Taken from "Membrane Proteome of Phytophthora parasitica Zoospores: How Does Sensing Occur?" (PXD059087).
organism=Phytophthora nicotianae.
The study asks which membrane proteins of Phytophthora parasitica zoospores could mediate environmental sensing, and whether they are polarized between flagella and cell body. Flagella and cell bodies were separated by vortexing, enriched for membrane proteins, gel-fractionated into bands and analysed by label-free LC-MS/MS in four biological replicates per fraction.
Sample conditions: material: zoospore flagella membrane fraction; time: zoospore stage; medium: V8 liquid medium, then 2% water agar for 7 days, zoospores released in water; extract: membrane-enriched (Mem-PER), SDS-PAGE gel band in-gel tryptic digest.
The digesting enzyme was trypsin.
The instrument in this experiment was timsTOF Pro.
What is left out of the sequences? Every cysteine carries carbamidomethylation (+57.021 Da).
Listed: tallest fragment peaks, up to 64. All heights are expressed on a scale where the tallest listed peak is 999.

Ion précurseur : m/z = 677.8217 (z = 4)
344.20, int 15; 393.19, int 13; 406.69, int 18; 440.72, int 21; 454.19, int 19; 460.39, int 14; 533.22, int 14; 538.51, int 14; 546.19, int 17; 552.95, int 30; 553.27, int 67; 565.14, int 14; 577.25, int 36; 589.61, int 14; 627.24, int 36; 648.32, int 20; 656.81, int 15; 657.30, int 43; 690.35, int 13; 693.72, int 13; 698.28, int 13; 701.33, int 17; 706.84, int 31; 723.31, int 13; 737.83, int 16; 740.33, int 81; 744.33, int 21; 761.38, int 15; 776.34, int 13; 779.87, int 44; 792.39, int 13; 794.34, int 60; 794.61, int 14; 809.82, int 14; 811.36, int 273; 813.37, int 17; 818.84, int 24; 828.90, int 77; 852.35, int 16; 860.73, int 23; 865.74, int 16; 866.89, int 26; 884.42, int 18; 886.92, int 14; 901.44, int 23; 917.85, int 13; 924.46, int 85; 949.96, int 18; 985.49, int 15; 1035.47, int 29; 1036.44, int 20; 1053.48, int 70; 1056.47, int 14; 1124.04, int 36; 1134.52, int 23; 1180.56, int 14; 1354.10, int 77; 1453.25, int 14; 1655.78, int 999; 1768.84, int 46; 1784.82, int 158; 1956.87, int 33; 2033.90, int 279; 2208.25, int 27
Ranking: {"IAYDYNALEPFVDTDTMNIHHTK": "90%"}
Modified residues: none
Molecular formula: C121H178N30O39S
Precursor mass error: -0.4 ppm
Matched intensity: 58%
Bonds covered: 8 of 22
Order taken from the database: A2-N6, F11-V12, D13-T16, M17-K23
Labelled peaks: 440.72 y7++, 656.81 y11++, 779.87 y13++ +FV, 1655.78 y14 +P, 1784.82 y15 +E, 865.74 y22+++, 740.33 b6, 811.36 b7 +A, 924.46 b8 +L, 1053.48 b9 +E, 1180.56 y10-NH3, 884.42 y15-NH3++, 723.31 b6-NH3, 794.34 b7-NH3, 1035.47 b9-H2O, 1036.44 b9-NH3, 344.20 int. PFV